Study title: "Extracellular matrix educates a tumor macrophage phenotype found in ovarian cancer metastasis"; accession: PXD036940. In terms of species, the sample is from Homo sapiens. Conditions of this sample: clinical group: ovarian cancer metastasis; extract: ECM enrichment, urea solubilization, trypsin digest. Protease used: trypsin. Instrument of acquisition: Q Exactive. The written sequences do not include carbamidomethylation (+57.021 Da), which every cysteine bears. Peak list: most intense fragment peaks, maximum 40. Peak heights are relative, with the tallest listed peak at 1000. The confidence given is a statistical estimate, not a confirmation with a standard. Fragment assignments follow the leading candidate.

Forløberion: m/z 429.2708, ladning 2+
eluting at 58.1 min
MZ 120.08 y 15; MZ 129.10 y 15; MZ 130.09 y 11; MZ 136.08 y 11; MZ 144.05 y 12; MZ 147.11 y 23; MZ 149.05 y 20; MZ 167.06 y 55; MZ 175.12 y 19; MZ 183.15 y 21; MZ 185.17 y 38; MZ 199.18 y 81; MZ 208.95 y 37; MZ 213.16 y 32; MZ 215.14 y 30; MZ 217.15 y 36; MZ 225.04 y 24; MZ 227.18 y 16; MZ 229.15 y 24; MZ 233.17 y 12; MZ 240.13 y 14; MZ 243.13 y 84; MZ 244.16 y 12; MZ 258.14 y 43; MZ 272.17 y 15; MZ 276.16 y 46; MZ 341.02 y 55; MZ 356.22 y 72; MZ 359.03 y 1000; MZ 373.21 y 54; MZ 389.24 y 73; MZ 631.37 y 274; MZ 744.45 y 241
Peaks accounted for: 129.10 (y1-H2O), 130.09 (y1-NH3), 147.11 (y1), 199.18 (a2), 227.18 (b2), 258.14 (y2-H2O), 276.16 (y2), 356.22 (b3), 389.24 (y3), 631.37 (y5), 744.45 (y6)
Proposed peptide: IIEIIEK (0.30) or LIELLEK (0.30) or ILELIEK (0.30)
Precursor neutral mass: 856.527 Da